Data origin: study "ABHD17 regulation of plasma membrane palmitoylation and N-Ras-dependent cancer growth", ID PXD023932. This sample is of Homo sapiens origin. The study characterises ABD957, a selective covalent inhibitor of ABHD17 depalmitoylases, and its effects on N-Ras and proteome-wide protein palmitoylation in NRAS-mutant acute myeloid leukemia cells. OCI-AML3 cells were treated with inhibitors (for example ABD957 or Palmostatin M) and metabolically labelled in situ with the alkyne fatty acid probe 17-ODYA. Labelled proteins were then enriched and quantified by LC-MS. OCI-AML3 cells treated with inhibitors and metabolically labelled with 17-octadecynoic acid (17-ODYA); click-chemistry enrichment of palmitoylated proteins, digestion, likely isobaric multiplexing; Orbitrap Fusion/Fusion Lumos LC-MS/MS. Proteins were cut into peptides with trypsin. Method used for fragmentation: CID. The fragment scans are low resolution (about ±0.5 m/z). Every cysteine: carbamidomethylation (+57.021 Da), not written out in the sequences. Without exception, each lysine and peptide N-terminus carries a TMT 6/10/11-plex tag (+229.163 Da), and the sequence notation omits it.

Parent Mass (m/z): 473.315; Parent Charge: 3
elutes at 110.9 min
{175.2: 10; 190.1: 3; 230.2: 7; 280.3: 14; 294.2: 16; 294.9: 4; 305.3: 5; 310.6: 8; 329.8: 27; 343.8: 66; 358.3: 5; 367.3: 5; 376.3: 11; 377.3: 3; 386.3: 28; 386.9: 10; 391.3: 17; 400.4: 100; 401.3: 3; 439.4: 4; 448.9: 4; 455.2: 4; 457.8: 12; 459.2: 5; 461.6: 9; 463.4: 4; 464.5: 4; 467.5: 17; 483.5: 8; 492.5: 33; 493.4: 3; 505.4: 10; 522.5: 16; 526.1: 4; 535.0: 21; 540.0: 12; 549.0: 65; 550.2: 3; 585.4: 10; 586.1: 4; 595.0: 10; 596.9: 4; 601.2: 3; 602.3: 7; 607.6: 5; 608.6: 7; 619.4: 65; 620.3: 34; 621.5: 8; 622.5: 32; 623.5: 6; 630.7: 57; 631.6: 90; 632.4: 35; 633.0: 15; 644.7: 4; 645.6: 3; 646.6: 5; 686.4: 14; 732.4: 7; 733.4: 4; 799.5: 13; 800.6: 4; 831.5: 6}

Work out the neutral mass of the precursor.
1416.923 Da, which is the difference m/z − 1.00728 multiplied by 3.

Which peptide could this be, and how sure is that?
1. KVIPSLFR [99%]

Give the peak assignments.
- 175.2: y1+
- 294.2: b1++
- 343.8: b2++
- 400.4: b3++
- 448.9: b4++
- 467.5: p-H2O+++
- 492.5: b5++
- 540.0: b6-H2O++
- 549.0: b6++
- 602.3: y5-NH3+
- 619.4: y5+
- 620.3: y5+ iso1
- 622.5: b7++
- 686.4: b2+
- 732.4: y6+
- 733.4: y6+ iso1
- 799.5: b3+
- 800.6: b3+ iso1
- 831.5: y7+

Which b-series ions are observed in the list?
b1, b2, b3, b4, b5, b6 and b7.

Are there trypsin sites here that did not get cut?
Yes: after K1 (1 in all).

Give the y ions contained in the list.
y1, y5, y6 and y7.

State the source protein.
Inactive ubiquitin thioesterase OTULINL (OTULINL, Q9NUU6), residues 262 to 269.